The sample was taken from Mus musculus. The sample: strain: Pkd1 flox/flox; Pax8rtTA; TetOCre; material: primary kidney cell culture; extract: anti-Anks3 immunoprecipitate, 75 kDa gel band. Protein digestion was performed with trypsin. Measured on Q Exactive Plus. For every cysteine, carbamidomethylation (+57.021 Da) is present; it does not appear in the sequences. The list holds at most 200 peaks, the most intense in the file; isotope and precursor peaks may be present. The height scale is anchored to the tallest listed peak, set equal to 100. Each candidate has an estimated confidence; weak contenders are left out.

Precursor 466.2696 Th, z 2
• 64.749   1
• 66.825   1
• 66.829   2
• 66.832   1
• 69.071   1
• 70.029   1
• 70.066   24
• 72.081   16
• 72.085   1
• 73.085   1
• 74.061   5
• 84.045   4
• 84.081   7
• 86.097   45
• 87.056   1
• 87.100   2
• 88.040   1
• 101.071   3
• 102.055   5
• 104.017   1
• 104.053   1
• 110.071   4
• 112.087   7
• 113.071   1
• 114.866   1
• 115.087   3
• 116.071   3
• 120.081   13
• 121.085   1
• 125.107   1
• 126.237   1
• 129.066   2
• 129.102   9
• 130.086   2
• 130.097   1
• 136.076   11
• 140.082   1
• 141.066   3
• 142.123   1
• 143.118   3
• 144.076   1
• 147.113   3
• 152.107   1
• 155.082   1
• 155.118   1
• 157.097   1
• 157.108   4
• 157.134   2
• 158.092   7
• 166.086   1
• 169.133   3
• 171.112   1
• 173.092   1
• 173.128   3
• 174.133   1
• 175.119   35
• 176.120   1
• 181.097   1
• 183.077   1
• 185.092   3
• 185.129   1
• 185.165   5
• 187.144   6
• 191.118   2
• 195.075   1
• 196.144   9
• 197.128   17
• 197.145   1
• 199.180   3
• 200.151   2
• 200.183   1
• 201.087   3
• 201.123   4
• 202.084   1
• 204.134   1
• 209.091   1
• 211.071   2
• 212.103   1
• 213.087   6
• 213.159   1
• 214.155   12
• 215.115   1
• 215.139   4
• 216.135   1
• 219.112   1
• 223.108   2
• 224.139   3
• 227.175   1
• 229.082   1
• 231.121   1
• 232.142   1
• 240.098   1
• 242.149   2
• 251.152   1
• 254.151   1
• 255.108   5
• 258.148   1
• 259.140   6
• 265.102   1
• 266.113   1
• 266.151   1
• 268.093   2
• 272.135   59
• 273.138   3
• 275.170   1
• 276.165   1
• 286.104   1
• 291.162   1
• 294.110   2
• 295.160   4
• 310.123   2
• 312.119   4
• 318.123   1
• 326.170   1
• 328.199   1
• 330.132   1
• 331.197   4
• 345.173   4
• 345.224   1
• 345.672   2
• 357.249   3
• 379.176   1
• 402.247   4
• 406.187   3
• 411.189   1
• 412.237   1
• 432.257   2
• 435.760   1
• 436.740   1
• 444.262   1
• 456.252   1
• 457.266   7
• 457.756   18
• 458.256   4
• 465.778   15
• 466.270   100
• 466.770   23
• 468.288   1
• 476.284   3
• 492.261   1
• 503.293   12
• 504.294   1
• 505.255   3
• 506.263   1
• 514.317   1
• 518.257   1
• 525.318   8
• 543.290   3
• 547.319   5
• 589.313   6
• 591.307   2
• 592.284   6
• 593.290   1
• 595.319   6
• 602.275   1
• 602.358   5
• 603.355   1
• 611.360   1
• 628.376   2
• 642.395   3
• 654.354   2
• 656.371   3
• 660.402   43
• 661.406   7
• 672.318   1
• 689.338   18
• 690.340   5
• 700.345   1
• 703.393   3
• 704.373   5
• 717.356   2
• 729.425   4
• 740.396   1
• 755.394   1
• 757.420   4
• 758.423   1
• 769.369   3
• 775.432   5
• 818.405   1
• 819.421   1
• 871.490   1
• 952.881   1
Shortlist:
#1 RN[Deamidated]LASITR: very strong
Modifications: deamidation on N2 | Elemental formula: C38H70N14O13 | Calculated monoisotopic mass: 930.5247 Da | Cleavages seen: 7 of 7 | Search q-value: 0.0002 | Source protein: Scinderin (Scin, Q60604) | Position in protein: 517-524 | Measured neutral mass: 930.525 Da | Residues the ladder does not order: none
Labelled peaks:
- prec++, 466.270
- b2, 272.135
- imm(L/I), 86.097
- y6, 660.402
- y1, 175.119
- prec++ M+1, 466.770
- prec-NH3++, 457.756
- internal IT-H2O, 197.128
- y6 M+1, 661.406
- imm(R-NH3), 112.087
- prec-H2O++, 457.266
- y1-NH3, 158.092
- internal IT-CO, 187.144
- y2-NH3, 259.140
- b2-NH3, 255.108
- y7, 775.432
- imm(T), 74.061
- y5, 547.319
- b7, 757.420
- y1-H2O, 157.108
- prec-NH3++ M+1, 458.256
- internal SI, 201.123
- a7, 729.425
- internal IT, 215.139
- b5, 543.290
- b2 M+1, 273.138
- y4, 476.284
- internal SI-CO, 173.128
- b6, 656.371
- y6-H2O, 642.395
- internal LA-CO, 157.134
- a6, 628.376
- imm(L/I) M+1, 87.100
- internal LA, 185.129
- b7 M+1, 758.423
- y2, 276.165
- b7-NH3, 740.396
- internal SI-CO M+1, 174.133
- b4, 456.252